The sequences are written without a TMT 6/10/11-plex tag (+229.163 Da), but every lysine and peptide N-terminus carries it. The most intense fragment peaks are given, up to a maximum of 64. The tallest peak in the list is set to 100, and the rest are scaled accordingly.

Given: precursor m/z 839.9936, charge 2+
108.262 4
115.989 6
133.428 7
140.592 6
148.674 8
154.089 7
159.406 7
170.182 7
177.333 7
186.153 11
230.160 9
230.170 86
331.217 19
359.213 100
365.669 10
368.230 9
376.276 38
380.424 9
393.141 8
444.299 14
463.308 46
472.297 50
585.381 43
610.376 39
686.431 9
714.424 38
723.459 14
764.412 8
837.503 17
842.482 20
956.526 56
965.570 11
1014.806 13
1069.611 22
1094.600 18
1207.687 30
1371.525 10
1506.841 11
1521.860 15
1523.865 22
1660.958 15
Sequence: EILEQNLFSK - 0.99
Explained intensity: 76% | Bond coverage: 9 of 9 | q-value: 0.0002 | Residues the ladder does not order: none
Annotation:
108.262 4 unassigned
115.989 6 unassigned
133.428 7 unassigned
140.592 6 unassigned
148.674 8 unassigned
154.089 7 unassigned
159.406 7 unassigned
170.182 7 unassigned
177.333 7 unassigned
186.153 11 unassigned
230.160 9 unassigned
230.170 86 tag ion
331.217 19 a1
359.213 100 b1
365.669 10 unassigned
368.230 9 unassigned
376.276 38 y1
380.424 9 unassigned
393.141 8 unassigned
444.299 14 a2
463.308 46 y2
472.297 50 b2
585.381 43 b3
610.376 39 y3
686.431 9 a4
714.424 38 b4
723.459 14 y4
764.412 8 unassigned
837.503 17 y5
842.482 20 b5
956.526 56 b6
965.570 11 y6
1014.806 13 unassigned
1069.611 22 b7
1094.600 18 y7
1207.687 30 y8
1371.525 10 unassigned
1506.841 11 unassigned
1521.860 15 unassigned
1523.865 22 unassigned
1660.958 15 unassigned

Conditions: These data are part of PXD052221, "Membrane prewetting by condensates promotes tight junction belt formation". Sample: Canis lupus familiaris. Experimental condition: strain: MDCK-II. Digestion: trypsin. The measurements were made on Orbitrap Fusion Lumos.